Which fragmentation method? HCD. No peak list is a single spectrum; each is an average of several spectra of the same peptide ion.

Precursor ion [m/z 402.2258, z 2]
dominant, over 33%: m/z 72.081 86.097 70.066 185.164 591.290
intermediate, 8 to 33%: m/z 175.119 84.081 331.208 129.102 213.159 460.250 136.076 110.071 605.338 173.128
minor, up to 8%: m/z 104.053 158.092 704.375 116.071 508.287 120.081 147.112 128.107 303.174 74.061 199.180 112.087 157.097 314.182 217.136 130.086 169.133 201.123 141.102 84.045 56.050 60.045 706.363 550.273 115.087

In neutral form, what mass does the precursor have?
The calculation (m/z − 1.00728) × 2 returns 802.437 Da.

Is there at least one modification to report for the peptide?
None.

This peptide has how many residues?
Residue count: 7.

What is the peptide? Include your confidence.
VLMEGVR - 99%

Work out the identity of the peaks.
* 175.12 = y1
* 331.21 = y3
* 460.25 = y4
* 591.29 = y5
* 704.38 = y6
* 213.16 = b2
* 158.09 = y1-NH3
* 314.18 = y3-NH3
* 185.16 = a2
* 129.10 = GV-CO internal
* 157.10 = GV internal
* 72.08 = immonium V
* 84.05 = immonium E-H2O
* 86.10 = immonium L/I
* 104.05 = immonium M
* 112.09 = immonium R-NH3

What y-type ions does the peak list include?
y1, y3, y4, y5 and y6.

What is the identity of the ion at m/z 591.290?
m/z 591.290 represents y5, namely the last 5 residues (MEGVR), charge 1+.